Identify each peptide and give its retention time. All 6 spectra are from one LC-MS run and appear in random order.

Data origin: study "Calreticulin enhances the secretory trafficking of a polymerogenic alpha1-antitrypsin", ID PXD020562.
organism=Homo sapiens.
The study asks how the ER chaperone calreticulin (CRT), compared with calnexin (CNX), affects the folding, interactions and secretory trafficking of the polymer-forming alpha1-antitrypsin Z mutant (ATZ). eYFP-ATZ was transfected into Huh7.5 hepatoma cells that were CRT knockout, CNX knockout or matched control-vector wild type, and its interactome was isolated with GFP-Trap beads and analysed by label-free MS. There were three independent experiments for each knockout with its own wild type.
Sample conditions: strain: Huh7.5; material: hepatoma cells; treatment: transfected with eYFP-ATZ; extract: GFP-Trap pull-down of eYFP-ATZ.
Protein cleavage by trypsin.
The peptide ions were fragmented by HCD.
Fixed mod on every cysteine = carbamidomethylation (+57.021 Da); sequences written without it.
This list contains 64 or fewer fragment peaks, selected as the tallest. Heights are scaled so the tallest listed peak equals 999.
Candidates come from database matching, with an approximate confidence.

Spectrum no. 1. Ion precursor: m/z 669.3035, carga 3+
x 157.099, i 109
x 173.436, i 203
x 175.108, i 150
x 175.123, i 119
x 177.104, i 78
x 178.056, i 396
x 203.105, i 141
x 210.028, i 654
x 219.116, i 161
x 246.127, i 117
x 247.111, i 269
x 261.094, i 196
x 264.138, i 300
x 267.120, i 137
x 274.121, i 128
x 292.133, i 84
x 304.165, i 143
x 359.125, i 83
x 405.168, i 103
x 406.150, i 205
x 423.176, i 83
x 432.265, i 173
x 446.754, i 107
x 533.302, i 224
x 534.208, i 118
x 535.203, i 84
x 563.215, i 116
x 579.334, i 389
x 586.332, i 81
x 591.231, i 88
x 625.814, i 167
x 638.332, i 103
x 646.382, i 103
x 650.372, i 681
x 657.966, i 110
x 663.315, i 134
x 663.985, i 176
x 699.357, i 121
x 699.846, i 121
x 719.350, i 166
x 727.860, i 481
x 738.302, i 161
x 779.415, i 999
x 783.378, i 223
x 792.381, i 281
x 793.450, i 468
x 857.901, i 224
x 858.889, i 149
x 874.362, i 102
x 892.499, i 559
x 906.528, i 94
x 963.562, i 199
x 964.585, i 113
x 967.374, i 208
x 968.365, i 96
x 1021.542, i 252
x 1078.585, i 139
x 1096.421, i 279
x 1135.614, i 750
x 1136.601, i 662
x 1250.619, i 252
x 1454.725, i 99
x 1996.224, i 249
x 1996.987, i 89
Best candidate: QYMEGFNDELEAFKER - very high
Identified fragments:
mz,ion
175.123,y1
219.116,int AF
261.094,int ME
264.138,a2
274.121,b2-H2O
292.133,b2
304.165,y2
359.125,int NDE
405.168,b3-H2O
406.150,b3-NH3
423.176,b3
432.265,y3
446.754,y7++
534.208,b4-H2O
579.334,y4
591.231,b5-H2O
625.814,y10++
650.372,y5
663.315,precursor-H2O+++
719.350,y12-NH3++
727.860,y12++
738.302,b6-H2O
779.415,y6
783.378,y13-H2O++
792.381,y13++
857.901,y14++
892.499,y7
967.374,b8-H2O
968.365,b8-NH3
1021.542,y8
1096.421,b9-H2O
1250.619,y10
1454.725,y12
Elution time: 109.6 minutes

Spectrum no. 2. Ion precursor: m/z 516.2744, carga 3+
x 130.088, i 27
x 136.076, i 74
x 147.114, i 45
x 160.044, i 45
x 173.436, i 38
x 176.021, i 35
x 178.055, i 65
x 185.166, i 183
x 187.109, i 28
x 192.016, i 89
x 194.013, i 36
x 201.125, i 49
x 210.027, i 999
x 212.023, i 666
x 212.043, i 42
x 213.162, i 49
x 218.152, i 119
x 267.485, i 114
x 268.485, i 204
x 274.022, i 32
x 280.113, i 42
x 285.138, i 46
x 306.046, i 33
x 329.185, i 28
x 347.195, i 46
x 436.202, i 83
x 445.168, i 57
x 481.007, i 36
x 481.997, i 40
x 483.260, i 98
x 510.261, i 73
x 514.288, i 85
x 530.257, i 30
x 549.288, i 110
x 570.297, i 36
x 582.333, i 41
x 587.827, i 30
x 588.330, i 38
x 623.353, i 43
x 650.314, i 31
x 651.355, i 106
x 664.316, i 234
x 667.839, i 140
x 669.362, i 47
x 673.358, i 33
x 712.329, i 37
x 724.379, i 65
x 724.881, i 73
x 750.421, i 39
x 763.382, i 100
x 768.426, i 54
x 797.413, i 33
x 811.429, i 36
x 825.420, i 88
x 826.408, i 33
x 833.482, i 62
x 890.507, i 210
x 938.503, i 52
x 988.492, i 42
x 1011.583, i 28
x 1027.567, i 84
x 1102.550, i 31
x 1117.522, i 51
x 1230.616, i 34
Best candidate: VLCFHGPLLYEAK - very high
Identified fragments:
mz,ion
130.088,y1-NH3
136.076,Imm-Y
147.114,y1
185.166,a2
201.125,y2-NH3
213.162,b2
218.152,y2
329.185,y3-H2O
347.195,y3
445.168,int CFH
483.260,y12+++
510.261,y4
514.288,y9++
587.827,y10++
588.330,y10++ M+1
667.839,y11++
724.379,y12++
724.881,y12++ M+1
833.482,y7
890.507,y8
1027.567,y9
Elution time: 97.3 minutes

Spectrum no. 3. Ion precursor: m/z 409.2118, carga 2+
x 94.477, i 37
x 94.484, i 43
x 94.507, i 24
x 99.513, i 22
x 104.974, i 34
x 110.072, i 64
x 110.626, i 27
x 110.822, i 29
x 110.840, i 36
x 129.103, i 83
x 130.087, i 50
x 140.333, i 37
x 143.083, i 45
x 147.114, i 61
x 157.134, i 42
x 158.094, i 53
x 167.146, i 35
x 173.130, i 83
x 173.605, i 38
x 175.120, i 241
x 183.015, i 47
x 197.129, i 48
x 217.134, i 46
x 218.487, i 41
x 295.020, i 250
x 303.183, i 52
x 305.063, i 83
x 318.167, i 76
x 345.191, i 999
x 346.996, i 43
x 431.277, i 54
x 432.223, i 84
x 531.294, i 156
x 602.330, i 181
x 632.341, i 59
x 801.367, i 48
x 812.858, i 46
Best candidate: NTAVEQR - very high
Identified fragments:
mz,ion
158.094,y1-NH3
175.120,y1
303.183,y2
432.223,y3
531.294,y4
602.330,y5
Elution time: 23.1 minutes

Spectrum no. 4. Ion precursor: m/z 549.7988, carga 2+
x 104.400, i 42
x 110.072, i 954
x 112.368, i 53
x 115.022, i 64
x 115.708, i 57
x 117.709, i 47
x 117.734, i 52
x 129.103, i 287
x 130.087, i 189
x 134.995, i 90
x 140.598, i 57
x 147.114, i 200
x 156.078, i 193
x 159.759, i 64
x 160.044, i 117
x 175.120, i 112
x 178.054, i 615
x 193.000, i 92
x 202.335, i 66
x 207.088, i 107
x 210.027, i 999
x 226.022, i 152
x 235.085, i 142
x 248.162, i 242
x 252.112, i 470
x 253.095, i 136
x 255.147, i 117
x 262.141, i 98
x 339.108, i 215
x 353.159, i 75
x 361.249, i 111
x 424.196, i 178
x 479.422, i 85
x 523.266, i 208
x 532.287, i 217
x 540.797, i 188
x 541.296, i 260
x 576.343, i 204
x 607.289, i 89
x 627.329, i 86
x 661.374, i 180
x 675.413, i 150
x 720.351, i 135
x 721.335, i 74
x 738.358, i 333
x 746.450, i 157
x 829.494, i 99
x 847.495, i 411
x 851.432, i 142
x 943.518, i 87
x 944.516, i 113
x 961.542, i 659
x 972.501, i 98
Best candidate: HNTAVSQLTK - very high
Identified fragments:
mz,ion
110.072,Imm-H
129.103,y1-H2O
130.087,y1-NH3
147.114,y1
235.085,b2-NH3
248.162,y2
252.112,b2
262.141,b5++
353.159,b3
361.249,y3
424.196,b4
523.266,b5
540.797,precursor-H2O++
541.296,precursor-NH3++
576.343,y5
675.413,y6
720.351,b7-H2O
721.335,b7-NH3
738.358,b7
746.450,y7
829.494,y8-H2O
847.495,y8
851.432,b8
943.518,y9-H2O
944.516,y9-NH3
961.542,y9
Elution time: 33.1 minutes

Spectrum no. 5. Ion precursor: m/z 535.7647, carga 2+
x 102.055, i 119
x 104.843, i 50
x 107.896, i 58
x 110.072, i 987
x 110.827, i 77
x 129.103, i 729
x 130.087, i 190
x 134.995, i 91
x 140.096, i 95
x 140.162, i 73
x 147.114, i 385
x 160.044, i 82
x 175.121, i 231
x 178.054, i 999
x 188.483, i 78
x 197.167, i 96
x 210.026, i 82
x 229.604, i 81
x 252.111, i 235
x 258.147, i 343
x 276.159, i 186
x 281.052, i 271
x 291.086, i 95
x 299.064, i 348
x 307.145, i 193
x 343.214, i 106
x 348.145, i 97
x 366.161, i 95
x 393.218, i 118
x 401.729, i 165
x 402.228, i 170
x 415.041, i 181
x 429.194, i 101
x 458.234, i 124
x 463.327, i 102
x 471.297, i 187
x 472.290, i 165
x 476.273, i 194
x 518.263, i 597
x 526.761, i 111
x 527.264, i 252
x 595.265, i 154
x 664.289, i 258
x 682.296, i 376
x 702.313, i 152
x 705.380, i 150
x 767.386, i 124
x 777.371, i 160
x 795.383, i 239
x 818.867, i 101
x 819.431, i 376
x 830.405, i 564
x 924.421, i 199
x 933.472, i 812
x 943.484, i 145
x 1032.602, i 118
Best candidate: HNNTQSLEK - very high
Identified fragments:
mz,ion
102.055,Imm-E
110.072,Imm-H
129.103,y1-H2O
130.087,y1-NH3
147.114,y1
252.111,b2
258.147,y2-H2O
276.159,y2
348.145,b3-H2O
366.161,b3
458.234,y8-H2O++
476.273,y4
526.761,precursor-H2O++
527.264,precursor-NH3++
595.265,b5
664.289,b6-H2O
682.296,b6
705.380,y6
767.386,a7
777.371,b7-H2O
795.383,b7
819.431,y7
924.421,b8
933.472,y8
Elution time: 23.0 minutes

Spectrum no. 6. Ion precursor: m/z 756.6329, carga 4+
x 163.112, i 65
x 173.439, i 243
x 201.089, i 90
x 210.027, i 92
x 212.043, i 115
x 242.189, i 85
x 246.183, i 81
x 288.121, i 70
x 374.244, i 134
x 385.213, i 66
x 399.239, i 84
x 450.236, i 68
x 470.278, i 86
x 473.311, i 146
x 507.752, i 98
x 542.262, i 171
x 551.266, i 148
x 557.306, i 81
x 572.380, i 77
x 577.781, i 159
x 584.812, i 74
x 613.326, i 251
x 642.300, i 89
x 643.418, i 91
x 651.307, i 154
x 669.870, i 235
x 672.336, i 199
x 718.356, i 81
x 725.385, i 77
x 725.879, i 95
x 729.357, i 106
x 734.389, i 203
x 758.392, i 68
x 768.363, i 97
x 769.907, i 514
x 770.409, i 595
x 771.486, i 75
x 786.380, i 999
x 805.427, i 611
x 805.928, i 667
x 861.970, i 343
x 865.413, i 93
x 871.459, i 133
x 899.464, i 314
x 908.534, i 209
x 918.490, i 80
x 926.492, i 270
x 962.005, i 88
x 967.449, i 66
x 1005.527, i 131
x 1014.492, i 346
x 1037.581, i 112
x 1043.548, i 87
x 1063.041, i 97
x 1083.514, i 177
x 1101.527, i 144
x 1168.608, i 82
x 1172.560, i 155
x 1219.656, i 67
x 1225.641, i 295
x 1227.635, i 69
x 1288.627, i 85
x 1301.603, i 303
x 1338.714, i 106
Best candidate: RLEASDGGLDSAELAAELGMEHQAVVGAVK - very high
Identified fragments:
mz,ion
201.089,int EA
246.183,y2
288.121,int EAS
374.244,y4
385.213,int AELA
399.239,b3
450.236,b9++
470.278,b4
473.311,y5
507.752,b10++
542.262,b11-H2O++
551.266,b11++
557.306,b5
572.380,y6
577.781,b12-H2O++
584.812,y11++
613.326,y12++
642.300,b13-H2O++
643.418,y7
651.307,b13++
669.870,y13++
672.336,b6
725.385,y14-H2O++
725.879,y14-NH3++
729.357,b7
734.389,y14++
768.363,b8-H2O
769.907,y15++
770.409,y15++ M+1
786.380,b8
805.427,y16++
805.928,y16++ M+1
861.970,y17++
899.464,b9
908.534,y9
926.492,y18++
962.005,y19++
1005.527,y20++
1014.492,b10
1037.581,y10
1063.041,y21++
1083.514,b11-H2O
1101.527,b11
1172.560,b12
1225.641,y12
1301.603,b13
Elution time: 117.6 minutes